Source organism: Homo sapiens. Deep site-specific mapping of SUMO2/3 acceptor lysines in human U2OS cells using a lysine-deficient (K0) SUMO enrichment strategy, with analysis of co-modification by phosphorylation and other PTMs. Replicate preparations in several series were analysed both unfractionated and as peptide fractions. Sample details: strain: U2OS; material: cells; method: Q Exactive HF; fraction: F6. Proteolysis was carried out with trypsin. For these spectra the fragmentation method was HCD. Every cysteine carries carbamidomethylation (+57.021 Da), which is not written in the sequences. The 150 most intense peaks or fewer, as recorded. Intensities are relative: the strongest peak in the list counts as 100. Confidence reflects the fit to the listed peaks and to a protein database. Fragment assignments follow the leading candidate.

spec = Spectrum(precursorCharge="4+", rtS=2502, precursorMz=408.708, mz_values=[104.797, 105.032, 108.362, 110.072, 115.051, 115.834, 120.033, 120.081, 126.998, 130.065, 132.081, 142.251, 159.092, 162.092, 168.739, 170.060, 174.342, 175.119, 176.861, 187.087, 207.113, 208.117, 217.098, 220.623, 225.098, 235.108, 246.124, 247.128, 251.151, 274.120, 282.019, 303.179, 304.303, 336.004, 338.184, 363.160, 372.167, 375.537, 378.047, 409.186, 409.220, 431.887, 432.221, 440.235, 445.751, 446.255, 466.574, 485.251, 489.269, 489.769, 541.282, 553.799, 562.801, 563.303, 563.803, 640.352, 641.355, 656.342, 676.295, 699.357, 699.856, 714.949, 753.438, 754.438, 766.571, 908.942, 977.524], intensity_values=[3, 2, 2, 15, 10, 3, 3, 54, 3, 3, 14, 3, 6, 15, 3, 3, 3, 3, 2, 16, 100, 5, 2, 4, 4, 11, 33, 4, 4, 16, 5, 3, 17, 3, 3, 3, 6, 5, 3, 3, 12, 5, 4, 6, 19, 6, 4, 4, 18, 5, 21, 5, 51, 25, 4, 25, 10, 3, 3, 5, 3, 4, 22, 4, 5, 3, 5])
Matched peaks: 175.119 y1, 303.179 y2, 440.235 y3, 220.623 y3++, 541.282 y4, 640.352 y5, 753.438 y6, 445.751 y7++, 977.524 y8, 489.269 y8++, 562.801 y9++, 375.537 y9+++, 699.357 y11++, 466.574 y11+++, 235.108 b2, 553.799 y9-H2O++, 217.098 b2-H2O, 207.113 a2, 225.098 int SH, 246.124 int SW-CO, 251.151 int HL, 274.120 int SW, 338.184 int SHL, 372.167 int FSH, 485.251 int FSHL, 110.072 immonium H, 120.081 immonium F, 159.092 immonium W, 208.117 a2 iso1, 247.128 int SW-CO iso1, 446.255 y7++ iso1, 489.769 y8++ iso1, 563.303 y9++ iso1, 563.803 y9++ iso2, 641.355 y5 iso1, 699.856 y11++ iso1, 754.438 y6 iso1
Plausible peptides:
- SFSWFSHLVTHQR - 99%
PTMs: none
Formula: C76H106N22O19
Organism: Homo sapiens
Residues whose order the peaks leave open: S1-F2, S3-W4